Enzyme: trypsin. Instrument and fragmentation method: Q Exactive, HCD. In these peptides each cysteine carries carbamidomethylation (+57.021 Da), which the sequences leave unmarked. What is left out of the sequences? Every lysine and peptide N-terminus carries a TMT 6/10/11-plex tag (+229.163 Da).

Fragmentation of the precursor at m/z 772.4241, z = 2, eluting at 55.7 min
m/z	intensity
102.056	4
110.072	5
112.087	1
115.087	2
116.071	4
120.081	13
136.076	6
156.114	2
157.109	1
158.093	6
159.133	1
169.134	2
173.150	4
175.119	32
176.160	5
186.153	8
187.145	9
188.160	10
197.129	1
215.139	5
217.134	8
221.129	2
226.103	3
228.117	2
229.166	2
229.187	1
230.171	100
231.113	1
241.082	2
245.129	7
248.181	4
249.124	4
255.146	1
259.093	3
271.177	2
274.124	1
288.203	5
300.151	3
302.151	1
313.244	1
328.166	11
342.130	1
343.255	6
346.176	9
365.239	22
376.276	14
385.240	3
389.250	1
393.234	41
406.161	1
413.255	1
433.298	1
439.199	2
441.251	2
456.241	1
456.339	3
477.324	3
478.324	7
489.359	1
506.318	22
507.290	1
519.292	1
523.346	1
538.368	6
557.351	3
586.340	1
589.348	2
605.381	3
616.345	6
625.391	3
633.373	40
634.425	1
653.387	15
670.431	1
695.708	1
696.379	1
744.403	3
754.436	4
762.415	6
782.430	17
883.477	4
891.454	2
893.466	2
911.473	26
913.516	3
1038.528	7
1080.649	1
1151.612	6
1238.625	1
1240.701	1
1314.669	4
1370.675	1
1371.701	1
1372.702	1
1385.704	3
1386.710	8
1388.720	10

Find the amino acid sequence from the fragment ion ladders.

From precursor m/z 772.4241 and charge 2+, the neutral mass comes to 1542.834 Da.

The y series is read from the C-terminus and starts from water plus a proton (19.018):
y1 175.119: +156.101 = R
y2 288.203: +113.084 = L/I
y3 389.250: +101.047 = T
y5 633.373: +244.123 = possibly F + P, or L/I + M
y6 762.415: +129.042 = E
y7 891.454: +129.039 = E
y8 1038.528: +147.074 = F
y9 1151.612: +113.084 = L/I
The last y ion falls 392.23 short of MH+, which corresponds to Y with the terminal +229.16

b-ion ladder, read starting at the N-terminus, from a single proton (1.007):
b1 393.234: +392.227 = Y with the terminal +229.16
b2 506.318: +113.084 = L/I
b3 653.387: +147.069 = F
b4 782.430: +129.043 = E
b5 911.473: +129.043 = E

Combined: YLFEE<244.123>TLR. These steps give only the mass of each gap. Read L as L or I.

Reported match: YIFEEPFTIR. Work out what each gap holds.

PF weighs 244.121, for the gap of 244.123.
Whole peptide: calculated 1542.829 Da, measured 1542.834.

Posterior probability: 99%
Ions assigned:
- imm E, 102.056
- imm R-NH3, 112.087
- imm F, 120.081
- imm Y, 136.076
- y1-H2O, 157.109
- y1-NH3, 158.093
- y1, 175.119
- int(TI-CO), 187.145
- int(TI-H2O), 197.129
- int(TI), 215.139
- int(PF-CO), 217.134
- int(FT-CO), 221.129
- tag ion, 230.171
- int(FT-H2O), 231.113
- int(EE-H2O), 241.082
- int(PF), 245.129
- int(FT), 249.124
- int(EE), 259.093
- y2-NH3, 271.177
- y2, 288.203
- int(PFT-H2O), 328.166
- int(PFT), 346.176
- a1, 365.239
- y3, 389.250
- b1, 393.234
- int(FEE), 406.161
- a2, 478.324
- b2, 506.318
- y4-NH3, 519.292
- y5-NH3, 616.345
- a3, 625.391
- y5, 633.373
- b3, 653.387
- y6-H2O, 744.403
- a4, 754.436
- y6, 762.415
- b4, 782.430
- a5, 883.477
- y7, 891.454
- b5-H2O, 893.466
- b5, 911.473
- y8, 1038.528
- y9, 1151.612
- b8-H2O, 1238.625